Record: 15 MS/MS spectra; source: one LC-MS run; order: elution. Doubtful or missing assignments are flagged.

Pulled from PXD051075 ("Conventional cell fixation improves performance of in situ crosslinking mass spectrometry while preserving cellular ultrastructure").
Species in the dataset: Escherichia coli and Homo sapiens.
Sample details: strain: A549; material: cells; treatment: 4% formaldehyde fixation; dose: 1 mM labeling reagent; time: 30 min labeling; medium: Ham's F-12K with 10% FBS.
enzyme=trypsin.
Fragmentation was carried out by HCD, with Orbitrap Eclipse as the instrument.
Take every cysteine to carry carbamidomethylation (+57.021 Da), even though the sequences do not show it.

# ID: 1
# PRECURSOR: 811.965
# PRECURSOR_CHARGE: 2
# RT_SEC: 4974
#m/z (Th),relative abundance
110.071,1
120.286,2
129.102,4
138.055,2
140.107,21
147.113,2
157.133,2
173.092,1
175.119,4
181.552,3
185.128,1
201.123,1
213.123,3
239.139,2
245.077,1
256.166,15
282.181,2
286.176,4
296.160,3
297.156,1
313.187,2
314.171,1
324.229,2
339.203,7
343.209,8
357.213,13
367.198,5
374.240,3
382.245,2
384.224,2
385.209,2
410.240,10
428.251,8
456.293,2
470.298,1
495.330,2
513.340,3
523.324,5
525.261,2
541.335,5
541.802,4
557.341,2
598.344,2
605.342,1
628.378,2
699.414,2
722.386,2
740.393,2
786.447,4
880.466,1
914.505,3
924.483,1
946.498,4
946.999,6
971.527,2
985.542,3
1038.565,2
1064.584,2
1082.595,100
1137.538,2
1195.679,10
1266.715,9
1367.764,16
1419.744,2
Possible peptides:
* AK[Propionyl]TALPAQSAATLPAR | fairly confident, 90%
Neutral mass: 1621.915 Da
Fragment annotation: 157.133 int. AL-CO, 173.092 int. TA, 175.119 y1+, 185.128 int. AL, 239.139 b2-NH3+, 256.166 b2+, 282.181 int. ALP, 286.176 int. K[Propionyl]T, 297.156 int. PAQ, 339.203 b3-H2O+, 343.209 y3+, 357.213 b3+, 410.240 b4-H2O+, 428.251 b4+, 456.293 y4+, 470.298 int. K[Propionyl]TAL, 513.340 a5+, 523.324 b5-H2O+, 541.335 b5+, 541.802 y11++, 557.341 y5+, 598.344 y12++, 628.378 y6+, 699.414 y7+, 786.447 y8+, 914.505 y9+, 985.542 y10+, 1064.584 y11-H2O+, 1082.595 y11+, 1195.679 y12+, 1266.715 y13+, 1367.764 y14+

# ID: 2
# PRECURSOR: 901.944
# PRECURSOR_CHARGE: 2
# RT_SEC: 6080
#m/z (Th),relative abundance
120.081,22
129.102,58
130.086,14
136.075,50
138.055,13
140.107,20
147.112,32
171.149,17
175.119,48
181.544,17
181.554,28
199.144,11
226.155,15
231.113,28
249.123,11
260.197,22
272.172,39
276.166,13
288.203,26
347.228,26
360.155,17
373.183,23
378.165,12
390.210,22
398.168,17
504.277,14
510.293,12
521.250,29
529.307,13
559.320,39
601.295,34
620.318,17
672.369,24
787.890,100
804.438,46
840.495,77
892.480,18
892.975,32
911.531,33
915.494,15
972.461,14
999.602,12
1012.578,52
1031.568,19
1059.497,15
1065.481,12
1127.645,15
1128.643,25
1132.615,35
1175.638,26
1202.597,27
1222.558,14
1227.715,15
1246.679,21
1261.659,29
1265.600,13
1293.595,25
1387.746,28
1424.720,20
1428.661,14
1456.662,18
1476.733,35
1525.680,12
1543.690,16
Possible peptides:
* IDTRN[Deamidated]ELESYAYSLK | confident, 99%
Neutral mass: 1801.873 Da
Fragment annotation: 129.102 y1-H2O+, 130.086 y1-NH3+, 136.075 imm(Y), 147.112 y1+, 260.197 y2+, 347.228 y3+, 373.183 int. DTR, 510.293 y4+, 521.250 b9-H2O++, 601.295 b5+, 787.890 y13++, 972.461 b8+, 1059.497 b9+, 1202.597 y10+, 1222.558 b10+, 1265.600 a11+, 1293.595 b11+, 1428.661 a12+, 1456.662 b12+, 1525.680 b13-H2O+, 1543.690 b13+

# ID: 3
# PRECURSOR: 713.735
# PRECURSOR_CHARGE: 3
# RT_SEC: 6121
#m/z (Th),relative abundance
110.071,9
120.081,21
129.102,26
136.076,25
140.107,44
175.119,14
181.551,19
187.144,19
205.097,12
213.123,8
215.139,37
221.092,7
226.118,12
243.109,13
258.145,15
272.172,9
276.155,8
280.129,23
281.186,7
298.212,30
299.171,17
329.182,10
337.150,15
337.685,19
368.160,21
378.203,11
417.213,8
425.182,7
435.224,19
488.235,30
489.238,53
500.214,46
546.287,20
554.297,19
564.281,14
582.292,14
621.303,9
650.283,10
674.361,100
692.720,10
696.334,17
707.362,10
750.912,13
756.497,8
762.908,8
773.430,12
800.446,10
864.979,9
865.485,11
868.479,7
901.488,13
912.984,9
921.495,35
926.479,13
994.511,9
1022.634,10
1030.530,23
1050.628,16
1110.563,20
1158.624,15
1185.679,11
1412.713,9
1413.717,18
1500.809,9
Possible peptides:
* LK[Propionyl]NQVTQLKEQVPGFTPR | fairly confident, 90%
Neutral mass: 2138.183 Da
Fragment annotation: 120.081 imm(F), 175.119 y1+, 272.172 y2+, 281.186 b2-NH3+, 298.212 b2+, 329.182 int. QVT, 337.685 y6++, 674.361 y6+, 750.912 y13++, 773.430 y7+, 800.446 y14++, 868.479 b7+, 901.488 y8+, 912.984 y16-NH3++, 921.495 y16++, 1030.530 y9+, 1158.624 y10+, 1500.809 y13+

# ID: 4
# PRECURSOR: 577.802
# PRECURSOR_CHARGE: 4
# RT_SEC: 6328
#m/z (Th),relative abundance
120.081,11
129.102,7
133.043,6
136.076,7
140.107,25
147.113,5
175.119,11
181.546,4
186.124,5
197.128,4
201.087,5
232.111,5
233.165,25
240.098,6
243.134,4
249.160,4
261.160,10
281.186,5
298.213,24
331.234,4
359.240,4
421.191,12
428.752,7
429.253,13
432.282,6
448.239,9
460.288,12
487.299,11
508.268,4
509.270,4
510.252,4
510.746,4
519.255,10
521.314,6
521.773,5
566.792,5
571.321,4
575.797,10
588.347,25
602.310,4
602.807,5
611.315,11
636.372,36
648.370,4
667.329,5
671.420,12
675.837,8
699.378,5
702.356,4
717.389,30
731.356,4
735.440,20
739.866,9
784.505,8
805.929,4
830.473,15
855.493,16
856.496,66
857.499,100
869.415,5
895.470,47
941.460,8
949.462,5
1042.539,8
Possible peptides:
* QKHSQAVEELAEQLEQTK[Propionyl]R | fairly confident, 90%
Neutral mass: 2307.179 Da
Fragment annotation: 120.081 b2-H2O++, 175.119 y1+, 359.240 y2+, 460.288 y3+, 510.252 b9-H2O++, 510.746 b9-NH3++, 519.255 b9++, 566.792 b10-H2O++, 571.321 y4-NH3+, 575.797 b10++, 588.347 y4+, 602.310 b11-H2O++, 602.807 b11-NH3++, 611.315 b11++, 667.329 b12-NH3++, 675.837 b12++, 699.378 y5-H2O+, 717.389 y5+, 731.356 b13-NH3++, 739.866 b13++, 805.929 y13-H2O++, 830.473 y6+

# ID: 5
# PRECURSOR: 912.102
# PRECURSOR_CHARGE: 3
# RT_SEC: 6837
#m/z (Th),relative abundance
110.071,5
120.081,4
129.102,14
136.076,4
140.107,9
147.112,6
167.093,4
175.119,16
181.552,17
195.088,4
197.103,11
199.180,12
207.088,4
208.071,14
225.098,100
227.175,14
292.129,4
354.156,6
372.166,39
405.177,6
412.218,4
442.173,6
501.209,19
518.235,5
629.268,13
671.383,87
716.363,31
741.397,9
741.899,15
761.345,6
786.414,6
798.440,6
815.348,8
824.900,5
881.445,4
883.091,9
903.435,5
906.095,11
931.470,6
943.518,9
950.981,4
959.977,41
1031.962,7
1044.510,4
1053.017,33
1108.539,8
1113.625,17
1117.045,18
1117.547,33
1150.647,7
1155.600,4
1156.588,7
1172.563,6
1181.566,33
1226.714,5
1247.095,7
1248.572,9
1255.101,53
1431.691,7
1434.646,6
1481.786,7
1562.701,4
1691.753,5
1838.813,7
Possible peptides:
* SHFEQWGTLTDCVVMRDPNTK[Propionyl]R at M+1 | tentative, 40%
Neutral mass: 2733.284 Da (M+1 peak)
Fragment annotation: 110.071 imm(H), 120.081 imm(F), 175.119 y1+, 197.103 a2+, 207.088 b2-H2O+, 225.098 b2+, 354.156 b3-H2O+, 372.166 b3+, 405.177 int. FEQ, 501.209 b4+, 629.268 b5+, 671.383 y5+, 716.363 y11++, 786.414 y6+, 815.348 b6+, 906.095 p-NH3+++, 931.470 y15++, 950.981 y16-H2O++, 959.977 y16++, 1031.962 b17++, 1044.510 y17-NH3++, 1053.017 y17++, 1108.539 y18-NH3++, 1117.045 y18++, 1117.547 y18++ isotope, 1155.600 y9-NH3+, 1172.563 y19-H2O++, 1181.566 y19++, 1255.101 y20++

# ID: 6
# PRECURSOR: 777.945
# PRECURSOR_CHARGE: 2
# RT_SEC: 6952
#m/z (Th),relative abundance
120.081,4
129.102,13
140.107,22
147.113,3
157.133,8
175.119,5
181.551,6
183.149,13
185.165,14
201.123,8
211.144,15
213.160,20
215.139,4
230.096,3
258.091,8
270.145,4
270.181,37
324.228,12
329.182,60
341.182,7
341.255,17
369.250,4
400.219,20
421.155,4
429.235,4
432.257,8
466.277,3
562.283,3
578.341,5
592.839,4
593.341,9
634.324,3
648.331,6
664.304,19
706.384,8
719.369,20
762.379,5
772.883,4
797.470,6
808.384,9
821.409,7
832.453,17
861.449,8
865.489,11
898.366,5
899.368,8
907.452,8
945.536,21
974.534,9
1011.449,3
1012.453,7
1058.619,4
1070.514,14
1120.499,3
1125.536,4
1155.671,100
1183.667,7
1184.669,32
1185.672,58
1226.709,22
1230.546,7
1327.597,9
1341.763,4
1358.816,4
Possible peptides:
* SGK[Propionyl]APILIATDVASR | fairly confident, 90%
Neutral mass: 1553.875 Da
Fragment annotation: 175.119 y1+, 324.228 int. PIL, 329.182 b3+, 400.219 b4+, 432.257 y4+, 578.341 y11++, 648.331 y6+, 719.369 y7+, 832.453 y8+, 945.536 y9+, 1058.619 y10+, 1155.671 y11+, 1226.709 y12+

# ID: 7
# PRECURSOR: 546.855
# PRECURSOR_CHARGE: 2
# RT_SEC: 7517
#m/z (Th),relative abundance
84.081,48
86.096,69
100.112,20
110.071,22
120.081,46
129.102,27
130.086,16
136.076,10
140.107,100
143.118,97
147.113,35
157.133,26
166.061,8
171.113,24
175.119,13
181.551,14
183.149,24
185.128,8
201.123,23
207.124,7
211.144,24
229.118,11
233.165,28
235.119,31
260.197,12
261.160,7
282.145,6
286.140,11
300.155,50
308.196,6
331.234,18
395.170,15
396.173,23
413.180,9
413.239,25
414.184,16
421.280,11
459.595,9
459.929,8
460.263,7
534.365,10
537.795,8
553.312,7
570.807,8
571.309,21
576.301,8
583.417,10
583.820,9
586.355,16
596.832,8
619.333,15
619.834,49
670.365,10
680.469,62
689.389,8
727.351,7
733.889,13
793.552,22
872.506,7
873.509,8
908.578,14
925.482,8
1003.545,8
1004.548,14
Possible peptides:
* K[Propionyl]DLPPLLLK | fairly confident, 85%
Neutral mass: 1091.695 Da
Fragment annotation: 84.081 imm(K-NH3), 86.096 imm(L/I), 129.102 y1-H2O+, 130.086 y1-NH3+, 147.113 y1+, 157.133 a1+, 260.197 y2+, 282.145 b2-H2O+, 300.155 b2+, 308.196 int. LPP, 413.239 b3+, 421.280 int. LPPL, 534.365 int. PPLLL, 583.417 y5+, 680.469 y6+, 793.552 y7+, 908.578 y8+

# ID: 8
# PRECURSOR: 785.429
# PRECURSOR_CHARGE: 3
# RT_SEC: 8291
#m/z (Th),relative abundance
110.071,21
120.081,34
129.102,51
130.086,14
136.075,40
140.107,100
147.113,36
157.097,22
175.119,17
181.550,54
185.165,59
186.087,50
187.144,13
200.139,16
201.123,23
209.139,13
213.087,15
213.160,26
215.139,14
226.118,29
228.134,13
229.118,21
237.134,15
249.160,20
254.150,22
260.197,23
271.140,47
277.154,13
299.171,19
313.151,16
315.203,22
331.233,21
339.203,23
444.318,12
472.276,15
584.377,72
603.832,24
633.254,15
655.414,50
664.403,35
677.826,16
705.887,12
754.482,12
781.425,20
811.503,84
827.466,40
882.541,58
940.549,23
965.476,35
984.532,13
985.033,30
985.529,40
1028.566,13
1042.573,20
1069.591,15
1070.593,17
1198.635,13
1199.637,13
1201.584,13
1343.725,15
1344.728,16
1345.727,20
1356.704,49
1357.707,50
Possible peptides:
* ANLPQSFQVDTSK[Propionyl]AGVAPLQVK | tentative, 40%
Neutral mass: 2353.265 Da
Fragment annotation: 120.081 imm(F), 129.102 y1-H2O+, 130.086 y1-NH3+, 147.113 y1+, 186.087 b2+, 228.134 int. AGV, 299.171 b3+, 313.151 int. PQS, 339.203 int. LPQ, 584.377 y5+, 655.414 y6+, 754.482 y7+, 811.503 y8+, 882.541 y9+, 1028.566 y19++, 1201.584 b11+

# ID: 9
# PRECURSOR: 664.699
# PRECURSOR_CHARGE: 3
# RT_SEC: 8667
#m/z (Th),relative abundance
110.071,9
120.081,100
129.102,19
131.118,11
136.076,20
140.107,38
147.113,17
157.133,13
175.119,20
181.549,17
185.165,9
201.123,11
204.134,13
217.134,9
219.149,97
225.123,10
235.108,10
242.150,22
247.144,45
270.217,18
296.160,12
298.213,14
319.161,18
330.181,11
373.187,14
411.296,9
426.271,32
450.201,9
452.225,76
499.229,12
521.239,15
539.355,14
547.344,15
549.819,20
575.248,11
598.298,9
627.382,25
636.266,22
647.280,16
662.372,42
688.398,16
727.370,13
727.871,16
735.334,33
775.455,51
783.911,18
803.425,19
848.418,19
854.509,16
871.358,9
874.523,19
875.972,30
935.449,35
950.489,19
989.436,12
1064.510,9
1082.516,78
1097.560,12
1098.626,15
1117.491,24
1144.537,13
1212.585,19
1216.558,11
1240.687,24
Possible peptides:
* IQK[Propionyl]LLQDFFN[Deamidated]GKELNK | doubtful, 35%
Neutral mass: 1991.075 Da
Fragment annotation: 120.081 imm(F), 129.102 y1-H2O+, 147.113 y1+, 225.123 b2-NH3+, 242.150 b2+, 411.296 int. K[Propionyl]LL, 426.271 b3+, 539.355 b4+, 688.398 y6+, 727.370 y12++, 727.871 y12++ isotope, 783.911 y13++, 803.425 y7+, 875.972 y14++, 950.489 y8+, 1097.560 y9+, 1212.585 y10+

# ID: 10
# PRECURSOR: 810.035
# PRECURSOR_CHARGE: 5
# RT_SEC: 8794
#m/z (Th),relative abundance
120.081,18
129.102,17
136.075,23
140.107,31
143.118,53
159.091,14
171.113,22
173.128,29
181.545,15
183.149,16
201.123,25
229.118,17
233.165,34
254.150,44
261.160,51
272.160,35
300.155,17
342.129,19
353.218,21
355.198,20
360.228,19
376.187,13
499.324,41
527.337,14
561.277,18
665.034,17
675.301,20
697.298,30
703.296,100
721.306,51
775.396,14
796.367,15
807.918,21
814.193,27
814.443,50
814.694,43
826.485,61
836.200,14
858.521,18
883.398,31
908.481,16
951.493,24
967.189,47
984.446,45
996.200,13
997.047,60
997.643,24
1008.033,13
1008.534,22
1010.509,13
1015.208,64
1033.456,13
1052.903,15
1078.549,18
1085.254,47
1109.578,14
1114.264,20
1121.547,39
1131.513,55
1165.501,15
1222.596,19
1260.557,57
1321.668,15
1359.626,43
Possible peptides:
* GITVTAYSPLGSPDRPWAK[Propionyl]PEDPSLLEDPKIKEIAAK | doubtful, 25%
Neutral mass: 4045.139 Da
Fragment annotation: 129.102 y1-H2O+, 136.075 imm(Y), 143.118 a2+, 159.091 imm(W), 171.113 b2+, 201.123 y2-NH3+, 254.150 b3-H2O+, 272.160 b3+, 342.129 int. PED, 353.218 b4-H2O+, 355.198 int. SPLG, 499.324 y9++, 665.034 y18+++, 775.396 b8-H2O+, 826.485 y15++, 967.189 y25+++, 996.200 y26+++, 997.047 y18++, 997.643 y9+, 1015.208 y27+++, 1052.903 y28+++, 1085.254 y29+++, 1114.264 y30+++

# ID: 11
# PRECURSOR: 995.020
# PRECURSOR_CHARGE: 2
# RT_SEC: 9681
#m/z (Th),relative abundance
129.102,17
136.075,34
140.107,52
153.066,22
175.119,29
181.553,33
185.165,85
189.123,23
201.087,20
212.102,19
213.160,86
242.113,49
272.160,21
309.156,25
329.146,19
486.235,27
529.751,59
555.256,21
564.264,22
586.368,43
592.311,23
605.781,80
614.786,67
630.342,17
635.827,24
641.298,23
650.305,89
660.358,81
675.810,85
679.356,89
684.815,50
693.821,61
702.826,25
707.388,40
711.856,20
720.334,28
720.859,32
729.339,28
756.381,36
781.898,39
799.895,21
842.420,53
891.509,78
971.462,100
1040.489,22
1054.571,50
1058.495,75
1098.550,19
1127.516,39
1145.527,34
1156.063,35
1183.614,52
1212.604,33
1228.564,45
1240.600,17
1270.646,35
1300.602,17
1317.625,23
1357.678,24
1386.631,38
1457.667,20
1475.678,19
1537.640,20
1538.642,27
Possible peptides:
* VLPPNWK[Propionyl]YESSTASALVA | tentative, 40%
Neutral mass: 1988.025 Da
Fragment annotation: 136.075 imm(Y), 185.165 a2+, 189.123 y2+, 213.160 b2+, 272.160 int. SAL, 309.156 int. PPN, 564.264 int. K[Propionyl]YES, 592.311 b9++, 635.827 b10++, 679.356 int. PPNWK[Propionyl], 707.388 b6+, 720.859 b12-H2O++, 756.381 b13-H2O++, 799.895 b14-H2O++, 842.420 int. PPNWK[Propionyl]Y, 891.509 b7+, 1054.571 b8+, 1183.614 b9+, 1270.646 b10+, 1357.678 b11+

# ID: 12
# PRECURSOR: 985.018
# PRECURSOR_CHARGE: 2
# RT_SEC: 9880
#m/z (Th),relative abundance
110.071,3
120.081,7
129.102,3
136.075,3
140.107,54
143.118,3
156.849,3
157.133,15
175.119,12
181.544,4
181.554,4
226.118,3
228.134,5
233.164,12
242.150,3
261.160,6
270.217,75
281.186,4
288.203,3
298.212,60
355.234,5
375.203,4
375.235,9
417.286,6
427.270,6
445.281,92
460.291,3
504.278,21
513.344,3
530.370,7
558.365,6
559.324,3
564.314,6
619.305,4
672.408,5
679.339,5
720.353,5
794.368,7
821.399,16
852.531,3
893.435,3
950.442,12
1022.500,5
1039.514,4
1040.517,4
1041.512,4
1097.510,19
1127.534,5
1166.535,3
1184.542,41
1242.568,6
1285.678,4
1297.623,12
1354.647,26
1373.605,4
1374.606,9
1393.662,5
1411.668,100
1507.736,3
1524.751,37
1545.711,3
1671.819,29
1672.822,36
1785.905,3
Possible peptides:
* K[Propionyl]LFIGGLSFETTDESLR | fairly confident, 90%
Neutral mass: 1968.021 Da
Fragment annotation: 120.081 imm(F), 157.133 a1+, 175.119 y1+, 228.134 int. IGG, 233.164 int. LF-CO, 261.160 int. LF, 270.217 a2+, 281.186 b2-NH3+, 288.203 y2+, 298.212 b2+, 375.203 int. FIGG, 375.235 y3+, 417.286 a3+, 427.270 b3-H2O+, 445.281 b3+, 504.278 y4+, 530.370 a4+, 558.365 b4+, 619.305 y5+, 672.408 b6+, 720.353 y6+, 821.399 y7+, 950.442 y8+, 1097.510 y9+, 1166.535 y10-H2O+, 1184.542 y10+, 1297.623 y11+, 1354.647 y12+, 1393.662 y13-H2O+, 1411.668 y13+, 1507.736 y14-NH3+, 1524.751 y14+, 1671.819 y15+, 1672.822 y15+ isotope

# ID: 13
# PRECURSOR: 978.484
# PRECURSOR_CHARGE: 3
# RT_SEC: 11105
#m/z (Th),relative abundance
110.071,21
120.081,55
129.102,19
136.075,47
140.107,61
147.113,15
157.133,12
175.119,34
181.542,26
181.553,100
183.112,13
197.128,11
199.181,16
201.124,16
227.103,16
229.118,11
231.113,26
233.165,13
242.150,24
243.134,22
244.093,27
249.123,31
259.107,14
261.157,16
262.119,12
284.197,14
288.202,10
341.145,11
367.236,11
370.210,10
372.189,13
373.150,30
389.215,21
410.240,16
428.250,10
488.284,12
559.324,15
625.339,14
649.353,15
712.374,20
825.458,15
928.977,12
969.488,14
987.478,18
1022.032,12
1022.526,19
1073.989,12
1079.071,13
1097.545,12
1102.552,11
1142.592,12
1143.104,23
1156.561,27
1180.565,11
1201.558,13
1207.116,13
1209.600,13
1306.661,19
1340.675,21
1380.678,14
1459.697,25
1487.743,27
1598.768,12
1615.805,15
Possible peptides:
* EFNEEGALSVLQQFK[Propionyl]ESDLSHVQNK at M+1 | fairly confident, 90%
Neutral mass: 2932.430 Da (M+1 peak)
Fragment annotation: 110.071 imm(H), 120.081 imm(F), 129.102 y1-H2O+, 147.113 y1+, 242.150 int. GAL, 249.123 a2+, 259.107 b2-H2O+, 261.157 y2+, 370.210 int. LQQ, 372.189 y3-NH3+, 373.150 b3-H2O+, 389.215 y3+, 428.250 int. SVLQ, 488.284 y4+, 625.339 y5+, 712.374 y6+, 825.458 y7+, 928.977 y15++, 1022.032 y17++, 1022.526 y17++ isotope, 1142.592 y20++, 1156.561 y10+, 1207.116 y21++, 1340.675 y11+, 1487.743 y12+, 1598.768 y13-NH3+, 1615.805 y13+

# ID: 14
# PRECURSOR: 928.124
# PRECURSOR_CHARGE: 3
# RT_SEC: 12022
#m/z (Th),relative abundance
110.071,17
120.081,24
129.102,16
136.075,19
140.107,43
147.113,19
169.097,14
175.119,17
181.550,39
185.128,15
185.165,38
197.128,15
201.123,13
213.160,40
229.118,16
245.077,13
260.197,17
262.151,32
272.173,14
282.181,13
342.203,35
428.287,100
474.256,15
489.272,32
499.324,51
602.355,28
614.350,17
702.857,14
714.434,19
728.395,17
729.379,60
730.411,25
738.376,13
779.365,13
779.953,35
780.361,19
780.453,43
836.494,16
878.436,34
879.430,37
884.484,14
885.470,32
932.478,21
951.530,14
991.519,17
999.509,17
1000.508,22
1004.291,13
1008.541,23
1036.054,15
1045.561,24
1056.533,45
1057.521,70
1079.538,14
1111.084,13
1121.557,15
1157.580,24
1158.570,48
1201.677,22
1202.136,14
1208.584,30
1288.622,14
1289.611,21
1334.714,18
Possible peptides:
* IVEFLQSFDEITAMTGDGVNDAPALK at M+1 | leaning, 70%
* IVEFLQSFDEITAMTGDGVN[Deamidated]DAPALK | doubtful, 15%
The 1 Da shift has two readings: isotope or deamidation.
Neutral mass: 2781.350 Da (M+1 peak)
Fragment annotation (first sequence): 120.081 imm(F), 129.102 y1-H2O+, 147.113 y1+, 185.165 a2+, 213.160 b2+, 260.197 y2+, 282.181 int. PAL, 342.203 b3+, 428.287 y4+, 489.272 b4+, 499.324 y5+, 602.355 b5+, 614.350 y6+, 728.395 y7+, 730.411 b6+, 884.484 y9+, 999.509 y10+, 1000.508 y10+ isotope, 1056.533 y11+, 1079.538 b9+, 1157.580 y12+, 1208.584 b10+, 1288.622 y13+

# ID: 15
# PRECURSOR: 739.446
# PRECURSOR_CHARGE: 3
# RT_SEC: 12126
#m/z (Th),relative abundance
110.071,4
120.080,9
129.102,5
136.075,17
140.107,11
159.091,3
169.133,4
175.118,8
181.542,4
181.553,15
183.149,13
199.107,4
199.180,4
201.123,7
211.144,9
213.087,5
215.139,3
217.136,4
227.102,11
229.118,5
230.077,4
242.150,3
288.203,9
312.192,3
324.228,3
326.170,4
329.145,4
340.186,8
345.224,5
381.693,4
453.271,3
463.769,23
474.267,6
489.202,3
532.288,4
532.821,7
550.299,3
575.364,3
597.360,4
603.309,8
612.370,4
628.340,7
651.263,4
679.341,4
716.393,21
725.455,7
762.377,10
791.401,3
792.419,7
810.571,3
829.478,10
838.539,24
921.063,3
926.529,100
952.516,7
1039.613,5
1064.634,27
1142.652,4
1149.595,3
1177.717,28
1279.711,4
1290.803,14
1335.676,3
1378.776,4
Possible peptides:
* KLGEK[Propionyl]ILPEIIPILEEGLR | fairly confident, 85%
Neutral mass: 2215.316 Da
Fragment annotation: 175.118 y1+, 183.149 int. LP-CO, 199.107 int. PE-CO, 211.144 int. LP, 227.102 int. PE, 288.203 y2+, 324.228 int. ILP, 340.186 int. LPE, 345.224 y3+, 453.271 int. ILPE, 463.769 y8++, 474.267 y4+, 532.821 b9++, 603.309 y5+, 612.370 b5+, 716.393 y6+, 725.455 b6+, 829.478 y7+, 838.539 b7+, 926.529 y8+, 1039.613 y9+, 1064.634 b9+, 1177.717 b10+, 1290.803 b11+